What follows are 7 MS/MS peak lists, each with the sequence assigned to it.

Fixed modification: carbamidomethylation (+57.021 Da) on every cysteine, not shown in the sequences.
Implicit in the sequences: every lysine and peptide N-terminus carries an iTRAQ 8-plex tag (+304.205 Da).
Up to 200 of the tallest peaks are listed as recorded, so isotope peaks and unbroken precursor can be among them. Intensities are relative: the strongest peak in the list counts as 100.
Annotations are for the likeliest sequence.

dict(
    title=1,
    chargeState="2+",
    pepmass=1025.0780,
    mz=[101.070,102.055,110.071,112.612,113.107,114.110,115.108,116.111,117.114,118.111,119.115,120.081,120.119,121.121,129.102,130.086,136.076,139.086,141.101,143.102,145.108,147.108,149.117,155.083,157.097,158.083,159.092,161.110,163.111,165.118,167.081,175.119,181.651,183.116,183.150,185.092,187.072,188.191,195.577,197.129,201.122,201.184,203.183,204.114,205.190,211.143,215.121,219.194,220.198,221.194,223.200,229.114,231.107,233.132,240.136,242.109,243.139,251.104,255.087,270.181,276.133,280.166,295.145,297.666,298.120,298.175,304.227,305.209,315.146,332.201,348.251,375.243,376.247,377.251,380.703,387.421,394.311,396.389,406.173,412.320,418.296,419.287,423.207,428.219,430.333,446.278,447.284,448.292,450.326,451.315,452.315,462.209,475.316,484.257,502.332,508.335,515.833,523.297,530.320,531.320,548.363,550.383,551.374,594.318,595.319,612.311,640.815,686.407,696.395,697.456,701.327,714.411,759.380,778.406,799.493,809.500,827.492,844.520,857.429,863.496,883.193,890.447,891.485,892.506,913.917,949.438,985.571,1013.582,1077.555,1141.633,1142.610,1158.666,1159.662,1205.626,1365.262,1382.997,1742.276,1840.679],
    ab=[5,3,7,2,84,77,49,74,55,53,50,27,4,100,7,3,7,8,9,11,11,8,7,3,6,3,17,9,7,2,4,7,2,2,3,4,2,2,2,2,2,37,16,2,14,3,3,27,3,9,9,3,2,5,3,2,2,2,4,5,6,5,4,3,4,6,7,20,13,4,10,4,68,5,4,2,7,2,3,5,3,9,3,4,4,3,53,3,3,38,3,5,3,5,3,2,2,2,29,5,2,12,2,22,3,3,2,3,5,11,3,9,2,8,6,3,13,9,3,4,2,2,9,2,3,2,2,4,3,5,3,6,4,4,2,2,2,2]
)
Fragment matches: 451.315 = y1, 550.383 = y2, 697.456 = y3, 844.520 = y4, 1158.666 = y6, 376.247 = b1, 447.284 = b2, 594.318 = b3, 778.406 = b5, 891.485 = b6, 1077.555 = b7, 1205.626 = b8, 827.492 = y4-NH3, 1141.633 = y6-NH3, 530.320 = b3-CH4SO, 348.251 = a1, 419.287 = a2, 863.496 = a6, 280.166 = int(PSI-H2O), 298.175 = int(PSI), 462.209 = int(WQF), 612.311 = int(PSIWQ), 759.380 = int(PSIWQF), 101.070 = Q immonium, 159.092 = W immonium, 305.209 = intact tag, 113.107 = tag reporter, 114.110 = tag reporter, 115.108 = tag reporter, 116.111 = tag reporter, 117.114 = tag reporter, 118.111 = tag reporter, 119.115 = tag reporter, 120.119 = tag reporter, 121.121 = tag reporter, 377.251 = b1 13C, 452.315 = y1 13C, 531.320 = b3-CH4SO 13C, 595.319 = b3 13C, 1159.662 = y6 13C
Possible identities:
1. AAM[Oxidation]PSIWQFFVK: 0.99
Formula: C84[13C]14H149N21[15N]2O22S
Backbone bonds with an ion: 10 of 11
Protein's organism: Phaeodactylum tricornutum
Order not fixed by the main ion series: P4-S5

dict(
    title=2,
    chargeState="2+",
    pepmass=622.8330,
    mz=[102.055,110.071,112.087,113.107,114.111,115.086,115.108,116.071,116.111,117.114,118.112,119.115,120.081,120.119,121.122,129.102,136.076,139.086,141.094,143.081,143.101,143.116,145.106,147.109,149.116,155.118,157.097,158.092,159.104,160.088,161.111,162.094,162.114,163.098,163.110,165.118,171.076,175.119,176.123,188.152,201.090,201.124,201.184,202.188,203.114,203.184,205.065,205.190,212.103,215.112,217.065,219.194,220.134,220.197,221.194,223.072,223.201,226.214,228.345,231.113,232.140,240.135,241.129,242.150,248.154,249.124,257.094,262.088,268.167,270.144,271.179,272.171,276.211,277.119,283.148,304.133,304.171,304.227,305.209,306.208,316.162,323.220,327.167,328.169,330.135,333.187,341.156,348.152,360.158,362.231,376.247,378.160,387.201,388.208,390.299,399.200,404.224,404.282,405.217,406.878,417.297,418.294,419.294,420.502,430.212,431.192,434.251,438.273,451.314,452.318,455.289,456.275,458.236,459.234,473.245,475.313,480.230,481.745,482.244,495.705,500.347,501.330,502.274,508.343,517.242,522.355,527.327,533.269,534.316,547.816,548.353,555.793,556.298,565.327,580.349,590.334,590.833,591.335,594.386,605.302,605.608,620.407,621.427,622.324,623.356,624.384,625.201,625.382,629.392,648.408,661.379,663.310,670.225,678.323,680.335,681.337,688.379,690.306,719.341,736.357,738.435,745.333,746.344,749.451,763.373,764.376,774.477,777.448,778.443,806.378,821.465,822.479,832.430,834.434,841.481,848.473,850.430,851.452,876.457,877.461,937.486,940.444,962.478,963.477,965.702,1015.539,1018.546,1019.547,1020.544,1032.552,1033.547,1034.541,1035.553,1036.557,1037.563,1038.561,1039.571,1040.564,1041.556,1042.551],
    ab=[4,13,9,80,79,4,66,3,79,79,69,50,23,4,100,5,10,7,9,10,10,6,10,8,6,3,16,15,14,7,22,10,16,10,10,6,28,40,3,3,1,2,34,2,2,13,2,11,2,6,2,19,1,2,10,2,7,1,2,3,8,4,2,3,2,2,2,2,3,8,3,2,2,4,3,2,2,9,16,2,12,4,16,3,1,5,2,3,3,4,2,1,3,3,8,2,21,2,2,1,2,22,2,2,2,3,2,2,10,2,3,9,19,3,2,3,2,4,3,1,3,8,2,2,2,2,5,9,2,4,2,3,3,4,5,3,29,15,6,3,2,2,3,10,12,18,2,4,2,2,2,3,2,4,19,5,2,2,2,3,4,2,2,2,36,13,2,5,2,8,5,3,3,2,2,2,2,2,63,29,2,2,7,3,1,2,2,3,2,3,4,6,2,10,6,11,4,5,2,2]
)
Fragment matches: 175.119 = y1, 232.140 = y2, 333.187 = y3, 404.224 = y4, 533.269 = y5, 680.335 = y6, 418.294 = b1, 565.327 = b2, 158.092 = y1-NH3, 215.112 = y2-NH3, 316.162 = y3-NH3, 387.201 = y4-NH3, 663.310 = y6-NH3, 763.373 = y7-CH4SO, 501.330 = b2-CH4SO, 777.448 = b4-CH4SO, 390.299 = a1, 590.833 = prec-CH4SO^2, 102.055 = E immonium, 112.087 = R-NH3 immonium, 113.107 = tag reporter, 114.111 = tag reporter, 115.108 = tag reporter, 116.111 = tag reporter, 117.114 = tag reporter, 118.112 = tag reporter, 119.115 = tag reporter, 120.119 = tag reporter, 121.122 = tag reporter, 176.123 = y1 13C, 419.294 = b1 13C, 591.335 = prec-CH4SO^2 13C, 681.337 = y6 13C, 764.376 = y7-CH4SO 13C
Possible identities:
1. LM[Oxidation]FEATGR: 0.99
Formula: C47[13C]7H89N14[15N]O16S
Backbone bonds with an ion: 7 of 7
Protein's organism: Phaeodactylum tricornutum
Order not fixed by the main ion series: none

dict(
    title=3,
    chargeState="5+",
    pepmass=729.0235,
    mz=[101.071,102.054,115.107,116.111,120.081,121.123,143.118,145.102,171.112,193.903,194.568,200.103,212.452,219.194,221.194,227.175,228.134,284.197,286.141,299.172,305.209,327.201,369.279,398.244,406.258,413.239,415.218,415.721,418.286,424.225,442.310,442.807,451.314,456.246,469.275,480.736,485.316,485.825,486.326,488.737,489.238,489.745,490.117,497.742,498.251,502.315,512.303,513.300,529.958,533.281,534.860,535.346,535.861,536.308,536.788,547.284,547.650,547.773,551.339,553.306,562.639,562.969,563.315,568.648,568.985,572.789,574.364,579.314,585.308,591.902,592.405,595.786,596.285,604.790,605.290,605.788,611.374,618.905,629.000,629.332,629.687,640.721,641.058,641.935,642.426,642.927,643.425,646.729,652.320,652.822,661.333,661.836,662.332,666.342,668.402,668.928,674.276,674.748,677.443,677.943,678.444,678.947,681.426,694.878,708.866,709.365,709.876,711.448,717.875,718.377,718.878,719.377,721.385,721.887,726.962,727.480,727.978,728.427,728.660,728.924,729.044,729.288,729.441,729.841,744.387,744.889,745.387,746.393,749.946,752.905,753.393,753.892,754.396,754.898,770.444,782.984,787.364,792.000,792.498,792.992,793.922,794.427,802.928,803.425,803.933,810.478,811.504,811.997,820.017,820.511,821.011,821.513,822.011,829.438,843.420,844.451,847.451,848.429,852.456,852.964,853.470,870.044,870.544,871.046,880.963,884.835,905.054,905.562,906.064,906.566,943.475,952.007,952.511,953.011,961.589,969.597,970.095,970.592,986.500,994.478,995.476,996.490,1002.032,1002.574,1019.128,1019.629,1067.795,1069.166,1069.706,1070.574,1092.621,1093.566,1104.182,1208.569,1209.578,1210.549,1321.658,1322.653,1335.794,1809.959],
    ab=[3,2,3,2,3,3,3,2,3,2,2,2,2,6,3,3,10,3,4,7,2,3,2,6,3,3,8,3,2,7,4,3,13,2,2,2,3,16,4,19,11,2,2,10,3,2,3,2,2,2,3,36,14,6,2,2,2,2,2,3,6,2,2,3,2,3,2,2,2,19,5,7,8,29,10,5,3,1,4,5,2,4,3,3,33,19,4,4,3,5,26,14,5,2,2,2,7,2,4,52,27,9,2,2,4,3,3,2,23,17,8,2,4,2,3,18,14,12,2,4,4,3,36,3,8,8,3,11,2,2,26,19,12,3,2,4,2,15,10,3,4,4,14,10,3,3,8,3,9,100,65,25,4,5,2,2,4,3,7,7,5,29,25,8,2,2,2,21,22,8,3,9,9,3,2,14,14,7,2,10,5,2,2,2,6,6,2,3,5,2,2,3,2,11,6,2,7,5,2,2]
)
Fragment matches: 451.314 = y1, 442.310 = y2^2, 485.825 = y3^2, 1069.706 = y4, 591.902 = y5^2, 642.426 = y6^2, 677.943 = y7^2, 485.316 = y8^3, 792.000 = y9^2, 820.511 = y10^2, 870.044 = y11^2, 905.562 = y12^2, 969.597 = y13^2, 646.729 = y13^3, 1019.128 = y14^2, 1104.182 = y16^2, 406.258 = b1, 746.393 = b4, 847.451 = b5, 994.478 = b6, 1208.569 = b8, 1321.658 = b9, 811.504 = y10-H2O^2, 829.438 = b5-H2O, 143.118 = int(AV-CO), 171.112 = int(AV), 200.103 = int(QA), 227.175 = int(LL), 228.134 = int(VQ), 284.197 = int(LAV), 286.141 = int(VGE), 299.172 = int(VQA), 327.201 = int(VVQ), 413.239 = int(DLLA), 674.276 = int(PNTM[Oxidation]VD), 101.071 = Q immonium, 102.054 = E immonium, 305.209 = intact tag, 115.107 = tag reporter, 116.111 = tag reporter, 486.326 = y3^2 13C, 592.405 = y5^2 13C, 642.927 = y6^2 13C, 643.425 = y6^2 13C2, 678.444 = y7^2 13C, 678.947 = y7^2 13C2, 792.498 = y9^2 13C, 821.011 = y10^2 13C, 821.513 = y10^2 13C2, 822.011 = y10^2 13C3, 870.544 = y11^2 13C, 871.046 = y11^2 13C2, 906.064 = y12^2 13C, 906.566 = y12^2 13C2, 970.095 = y13^2 13C, 970.592 = y13^2 13C2, 995.476 = b6 13C, 1019.629 = y14^2 13C, 1209.578 = b8 13C, 1322.653 = b9 13C
Possible identities:
1. TEPNTM[Oxidation]VDLLAVVQAVGEVATIVSKK: 0.99
Formula: C140[13C]21H278N39[15N]3O49S
Backbone bonds with an ion: 21 of 25
Protein's organism: Phaeodactylum tricornutum
Order not fixed by the main ion series: E2-N4, V7-D8, A11-V12

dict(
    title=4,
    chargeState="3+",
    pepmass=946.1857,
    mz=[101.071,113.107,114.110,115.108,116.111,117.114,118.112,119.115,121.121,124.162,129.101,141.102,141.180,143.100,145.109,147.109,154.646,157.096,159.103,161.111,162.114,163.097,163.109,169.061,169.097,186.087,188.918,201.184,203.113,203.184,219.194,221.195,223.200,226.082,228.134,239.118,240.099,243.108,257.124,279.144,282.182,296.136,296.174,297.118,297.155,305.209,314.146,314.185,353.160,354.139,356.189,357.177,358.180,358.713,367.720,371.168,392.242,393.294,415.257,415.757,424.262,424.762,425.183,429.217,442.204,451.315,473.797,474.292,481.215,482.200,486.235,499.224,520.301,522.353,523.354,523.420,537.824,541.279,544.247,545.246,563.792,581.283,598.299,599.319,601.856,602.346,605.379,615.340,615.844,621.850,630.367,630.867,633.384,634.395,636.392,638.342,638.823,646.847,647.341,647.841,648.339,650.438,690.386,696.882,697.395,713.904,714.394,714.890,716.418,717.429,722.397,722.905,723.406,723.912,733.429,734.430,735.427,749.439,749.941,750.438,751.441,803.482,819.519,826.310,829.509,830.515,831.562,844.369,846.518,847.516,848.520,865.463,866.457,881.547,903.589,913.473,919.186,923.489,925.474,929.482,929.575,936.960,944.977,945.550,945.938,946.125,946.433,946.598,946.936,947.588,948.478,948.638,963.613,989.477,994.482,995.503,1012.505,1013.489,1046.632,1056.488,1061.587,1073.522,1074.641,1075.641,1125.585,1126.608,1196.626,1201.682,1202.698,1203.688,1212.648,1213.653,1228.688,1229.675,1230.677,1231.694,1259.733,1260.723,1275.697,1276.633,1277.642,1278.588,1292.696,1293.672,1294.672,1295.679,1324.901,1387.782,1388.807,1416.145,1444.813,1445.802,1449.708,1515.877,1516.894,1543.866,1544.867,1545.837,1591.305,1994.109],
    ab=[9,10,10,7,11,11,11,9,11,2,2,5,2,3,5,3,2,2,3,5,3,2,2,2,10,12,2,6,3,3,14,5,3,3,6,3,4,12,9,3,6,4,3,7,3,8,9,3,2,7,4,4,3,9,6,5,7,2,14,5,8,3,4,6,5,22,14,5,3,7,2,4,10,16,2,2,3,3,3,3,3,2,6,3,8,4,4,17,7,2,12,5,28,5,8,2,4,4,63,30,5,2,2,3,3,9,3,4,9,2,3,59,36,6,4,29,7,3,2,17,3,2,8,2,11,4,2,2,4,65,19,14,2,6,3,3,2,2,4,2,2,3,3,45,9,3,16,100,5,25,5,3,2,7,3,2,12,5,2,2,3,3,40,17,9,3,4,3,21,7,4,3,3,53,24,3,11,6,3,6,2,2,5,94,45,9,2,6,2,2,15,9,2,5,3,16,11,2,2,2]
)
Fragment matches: 451.315 = y1, 522.353 = y2, 636.392 = y3, 750.438 = y4, 865.463 = y5, 1012.505 = y6, 1125.585 = y7, 1196.626 = y8, 1293.672 = y9, 647.341 = y9^2, 696.882 = y10^2, 995.503 = y16^2, 392.242 = b1, 520.301 = b2, 633.384 = b3, 734.430 = b4, 847.516 = b5, 1074.641 = b7, 1202.698 = b8, 1259.733 = b9, 1387.782 = b10, 1444.813 = b11, 1543.866 = b12, 994.482 = y6-H2O, 1061.587 = y7-CH4SO, 1229.675 = y9-CH4SO, 1276.633 = y9-NH3, 615.340 = y9-CH4SO^2, 638.342 = y9-H2O^2, 638.823 = y9-NH3^2, 716.418 = b4-H2O, 829.509 = b5-H2O, 819.519 = a5, 1515.877 = a12, 129.101 = int(GV-CO), 141.102 = int(PA-CO), 157.096 = int(GV), 169.097 = int(PA), 186.087 = int(QG), 228.134 = int(VQ), 243.108 = int(GQG), 257.124 = int(QQ), 282.182 = int(PAL), 314.146 = int(QQG), 356.189 = int(VQQ), 371.168 = int(QGQG), 429.217 = int(PALM[Oxidation]), 442.204 = int(QQGQ), 101.071 = Q immonium, 305.209 = intact tag, 113.107 = tag reporter, 114.110 = tag reporter, 115.108 = tag reporter, 116.111 = tag reporter, 117.114 = tag reporter, 118.112 = tag reporter, 119.115 = tag reporter, 121.121 = tag reporter, 523.354 = y2 13C, 615.844 = y9-CH4SO^2 13C, 647.841 = y9^2 13C, 648.339 = y9^2 13C2, 735.427 = b4 13C, 751.441 = y4 13C, 830.515 = b5-H2O 13C, 848.520 = b5 13C, 1075.641 = b7 13C, 1230.677 = y9-CH4SO 13C, 1277.642 = y9-NH3 13C, 1294.672 = y9 13C, 1295.679 = y9 13C2, 1544.867 = b12 13C
Possible identities:
1. SQITIVQQGQGVPALM[Oxidation]DNNAK: 0.99
Formula: C107[13C]14H206N34[15N]2O39S
Backbone bonds with an ion: 19 of 20
Protein's organism: Phaeodactylum tricornutum
Order not fixed by the main ion series: V6-Q7

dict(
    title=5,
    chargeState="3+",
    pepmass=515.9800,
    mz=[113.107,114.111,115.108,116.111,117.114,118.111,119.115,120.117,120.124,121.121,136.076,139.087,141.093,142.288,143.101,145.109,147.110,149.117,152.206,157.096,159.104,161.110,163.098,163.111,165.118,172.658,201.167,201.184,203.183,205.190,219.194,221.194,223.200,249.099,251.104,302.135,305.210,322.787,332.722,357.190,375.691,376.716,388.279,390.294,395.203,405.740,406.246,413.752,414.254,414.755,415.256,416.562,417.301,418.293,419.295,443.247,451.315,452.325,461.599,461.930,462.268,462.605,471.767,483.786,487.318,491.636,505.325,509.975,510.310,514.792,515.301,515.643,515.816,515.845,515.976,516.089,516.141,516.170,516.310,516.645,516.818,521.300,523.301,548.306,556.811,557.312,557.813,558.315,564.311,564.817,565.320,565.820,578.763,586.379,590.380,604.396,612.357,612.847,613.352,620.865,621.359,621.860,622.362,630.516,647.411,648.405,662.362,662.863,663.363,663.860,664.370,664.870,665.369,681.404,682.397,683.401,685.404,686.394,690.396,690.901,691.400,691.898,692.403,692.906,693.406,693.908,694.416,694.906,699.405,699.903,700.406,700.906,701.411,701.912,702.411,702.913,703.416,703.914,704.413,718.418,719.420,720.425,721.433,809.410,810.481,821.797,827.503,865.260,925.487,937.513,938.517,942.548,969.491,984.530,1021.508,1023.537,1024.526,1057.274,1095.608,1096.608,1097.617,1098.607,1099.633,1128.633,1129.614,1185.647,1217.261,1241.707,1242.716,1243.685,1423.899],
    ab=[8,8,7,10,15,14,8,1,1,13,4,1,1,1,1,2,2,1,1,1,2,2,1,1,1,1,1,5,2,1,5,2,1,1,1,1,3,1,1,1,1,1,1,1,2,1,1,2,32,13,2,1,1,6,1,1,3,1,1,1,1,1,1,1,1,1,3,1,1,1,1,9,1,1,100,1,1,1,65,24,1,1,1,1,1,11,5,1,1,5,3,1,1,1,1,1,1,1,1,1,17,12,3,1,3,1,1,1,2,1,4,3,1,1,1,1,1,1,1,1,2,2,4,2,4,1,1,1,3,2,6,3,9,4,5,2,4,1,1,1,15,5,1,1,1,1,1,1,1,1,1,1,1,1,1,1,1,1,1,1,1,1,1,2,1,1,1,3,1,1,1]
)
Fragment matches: 451.315 = y1, 332.722 = y3^2, 827.503 = y4, 414.254 = y4^2, 471.767 = y5^2, 521.300 = y6^2, 1128.633 = y7, 564.817 = y7^2, 418.293 = b1, 505.325 = b2, 604.396 = b3, 719.420 = b4, 1095.608 = b7, 548.306 = b7^2, 590.380 = y2-NH3, 647.411 = y3-NH3, 810.481 = y4-NH3, 405.740 = y4-NH3^2, 925.487 = y5-NH3, 487.318 = b2-H2O, 586.379 = b3-H2O, 701.411 = b4-H2O, 390.294 = a1, 509.975 = prec-H2O^3, 515.976 = prec^3, 302.135 = int(SVD), 136.076 = Y immonium, 305.210 = intact tag, 113.107 = tag reporter, 114.111 = tag reporter, 115.108 = tag reporter, 116.111 = tag reporter, 117.114 = tag reporter, 118.111 = tag reporter, 119.115 = tag reporter, 120.117 = tag reporter, 121.121 = tag reporter, 414.755 = y4^2 13C, 415.256 = y4^2 13C2, 419.295 = b1 13C, 510.310 = prec-H2O^3 13C, 565.320 = y7^2 13C, 565.820 = y7^2 13C2, 702.411 = b4-H2O 13C, 703.416 = b4-H2O 13C2, 704.413 = b4-H2O 13C3, 720.425 = b4 13C, 721.433 = b4 13C2, 1096.608 = b7 13C
Possible identities:
1. LSVDYGRK: 0.99
Formula: C55[13C]14H116N18[15N]2O19
Backbone bonds with an ion: 6 of 7
Order not fixed by the main ion series: G6-R7

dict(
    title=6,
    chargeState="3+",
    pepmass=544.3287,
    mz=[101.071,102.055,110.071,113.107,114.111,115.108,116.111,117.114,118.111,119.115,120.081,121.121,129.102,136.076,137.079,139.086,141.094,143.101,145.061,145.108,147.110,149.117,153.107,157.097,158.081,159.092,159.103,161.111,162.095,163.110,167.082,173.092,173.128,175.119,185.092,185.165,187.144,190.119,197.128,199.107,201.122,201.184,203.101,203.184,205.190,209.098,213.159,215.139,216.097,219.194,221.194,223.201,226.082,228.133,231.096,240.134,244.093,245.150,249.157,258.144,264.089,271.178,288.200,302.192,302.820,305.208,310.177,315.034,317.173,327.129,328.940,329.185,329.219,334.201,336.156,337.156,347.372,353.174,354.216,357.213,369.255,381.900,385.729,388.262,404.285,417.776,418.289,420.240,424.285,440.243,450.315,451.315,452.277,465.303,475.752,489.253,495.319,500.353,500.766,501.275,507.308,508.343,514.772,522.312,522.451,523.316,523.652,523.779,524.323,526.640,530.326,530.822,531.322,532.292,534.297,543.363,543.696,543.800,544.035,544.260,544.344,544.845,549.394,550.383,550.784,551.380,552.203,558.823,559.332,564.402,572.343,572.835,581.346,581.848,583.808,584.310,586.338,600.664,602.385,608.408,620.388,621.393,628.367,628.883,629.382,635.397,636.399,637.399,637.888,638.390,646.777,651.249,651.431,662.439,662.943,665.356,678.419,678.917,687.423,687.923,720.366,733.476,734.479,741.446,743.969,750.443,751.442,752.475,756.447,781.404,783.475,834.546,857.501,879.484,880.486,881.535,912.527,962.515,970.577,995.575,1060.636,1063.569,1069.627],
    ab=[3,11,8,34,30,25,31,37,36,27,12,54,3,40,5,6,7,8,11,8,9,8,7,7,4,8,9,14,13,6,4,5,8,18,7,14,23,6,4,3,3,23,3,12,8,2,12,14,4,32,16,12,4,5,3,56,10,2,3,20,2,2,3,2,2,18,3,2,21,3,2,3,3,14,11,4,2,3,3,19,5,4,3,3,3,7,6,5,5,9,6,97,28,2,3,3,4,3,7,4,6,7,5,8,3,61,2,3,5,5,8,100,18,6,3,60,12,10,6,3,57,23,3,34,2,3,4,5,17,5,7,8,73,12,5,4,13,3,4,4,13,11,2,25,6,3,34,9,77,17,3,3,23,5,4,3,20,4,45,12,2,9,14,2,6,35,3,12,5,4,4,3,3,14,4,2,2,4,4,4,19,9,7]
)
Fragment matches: 451.315 = y1, 550.383 = y2, 651.431 = y3, 752.475 = y4, 452.277 = b1, 523.316 = b2, 636.399 = b3, 750.443 = b4, 879.484 = b5, 581.346 = y8-H2O^2, 962.515 = b6-H2O, 1063.569 = b7-H2O, 424.285 = a1, 495.319 = a2, 608.408 = a3, 102.055 = E immonium, 113.107 = tag reporter, 114.111 = tag reporter, 115.108 = tag reporter, 116.111 = tag reporter, 117.114 = tag reporter, 118.111 = tag reporter, 119.115 = tag reporter, 121.121 = tag reporter, 524.323 = b2 13C, 581.848 = y8-H2O^2 13C, 637.399 = b3 13C, 751.442 = b4 13C, 880.486 = b5 13C
Possible identities:
1. FALNETTVK: 0.99
Formula: C60[13C]14H123N17[15N]2O21
Backbone bonds with an ion: 8 of 8
Protein's organism: Phaeodactylum tricornutum
Order not fixed by the main ion series: none

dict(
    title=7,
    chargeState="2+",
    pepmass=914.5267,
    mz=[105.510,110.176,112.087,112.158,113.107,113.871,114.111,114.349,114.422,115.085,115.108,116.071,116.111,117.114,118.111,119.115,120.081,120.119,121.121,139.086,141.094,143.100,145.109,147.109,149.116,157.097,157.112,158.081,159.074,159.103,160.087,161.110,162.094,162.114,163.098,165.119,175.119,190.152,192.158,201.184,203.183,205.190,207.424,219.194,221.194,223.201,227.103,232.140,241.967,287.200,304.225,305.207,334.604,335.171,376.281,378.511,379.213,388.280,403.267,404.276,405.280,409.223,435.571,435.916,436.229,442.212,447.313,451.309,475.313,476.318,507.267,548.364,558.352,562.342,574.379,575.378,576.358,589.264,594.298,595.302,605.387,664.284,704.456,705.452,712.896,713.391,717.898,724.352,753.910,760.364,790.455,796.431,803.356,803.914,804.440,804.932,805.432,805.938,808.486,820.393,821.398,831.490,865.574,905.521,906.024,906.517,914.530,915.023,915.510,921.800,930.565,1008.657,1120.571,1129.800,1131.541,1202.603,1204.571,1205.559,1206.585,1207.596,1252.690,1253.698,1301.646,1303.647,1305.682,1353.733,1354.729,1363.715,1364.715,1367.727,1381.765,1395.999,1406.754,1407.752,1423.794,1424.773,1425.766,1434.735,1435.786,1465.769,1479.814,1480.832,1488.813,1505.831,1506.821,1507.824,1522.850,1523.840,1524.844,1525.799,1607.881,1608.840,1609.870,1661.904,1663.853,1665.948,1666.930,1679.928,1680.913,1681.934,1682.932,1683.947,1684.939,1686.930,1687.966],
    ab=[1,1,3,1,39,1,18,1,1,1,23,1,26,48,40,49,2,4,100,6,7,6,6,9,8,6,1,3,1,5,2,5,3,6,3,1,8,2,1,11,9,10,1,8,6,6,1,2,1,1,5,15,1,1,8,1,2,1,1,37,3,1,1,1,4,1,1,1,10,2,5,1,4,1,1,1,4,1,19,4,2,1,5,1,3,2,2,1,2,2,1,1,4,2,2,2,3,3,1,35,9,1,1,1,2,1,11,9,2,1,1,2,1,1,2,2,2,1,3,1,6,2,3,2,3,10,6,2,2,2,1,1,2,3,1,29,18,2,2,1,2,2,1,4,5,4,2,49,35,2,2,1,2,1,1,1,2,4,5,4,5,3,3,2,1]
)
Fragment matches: 175.119 = y1, 232.140 = y2, 379.213 = y3, 436.229 = y4, 507.267 = y5, 594.298 = y6, 820.393 = y8, 1252.690 = y9, 1353.733 = y10, 1424.773 = y11, 712.896 = y11^2, 404.276 = b1, 475.313 = b2, 576.358 = b3, 1008.657 = b4, 803.356 = y8-NH3, 1406.754 = y11-H2O, 1407.752 = y11-NH3, 558.352 = b3-H2O, 790.455 = b10-NH3^2, 376.281 = a1, 447.313 = a2, 548.364 = a3, 905.521 = prec-H2O^2, 906.024 = prec-NH3^2, 914.530 = prec^2, 589.264 = int(PESAGF), 605.387 = int(ATK), 112.087 = R-NH3 immonium, 113.107 = tag reporter, 114.111 = tag reporter, 115.108 = tag reporter, 116.111 = tag reporter, 117.114 = tag reporter, 118.111 = tag reporter, 119.115 = tag reporter, 120.119 = tag reporter, 121.121 = tag reporter, 405.280 = b1 13C, 476.318 = b2 13C, 595.302 = y6 13C, 713.391 = y11^2 13C, 821.398 = y8 13C, 1253.698 = y9 13C, 1354.729 = y10 13C, 1425.766 = y11 13C
Possible identities:
1. VATKPESAGFGR: 0.99
Formula: C67[13C]14H134N22[15N]2O23
Backbone bonds with an ion: 10 of 11
Protein's organism: Phaeodactylum tricornutum
Order not fixed by the main ion series: P5-E6

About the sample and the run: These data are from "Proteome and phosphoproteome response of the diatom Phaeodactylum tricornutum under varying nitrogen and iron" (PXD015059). The sample was obtained from Phaeodactylum tricornutum. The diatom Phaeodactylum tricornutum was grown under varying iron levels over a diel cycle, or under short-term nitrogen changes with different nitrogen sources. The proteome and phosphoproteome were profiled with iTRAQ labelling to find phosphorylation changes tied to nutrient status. Proteolysis was carried out with trypsin. The instrument used was LTQ Orbitrap Velos.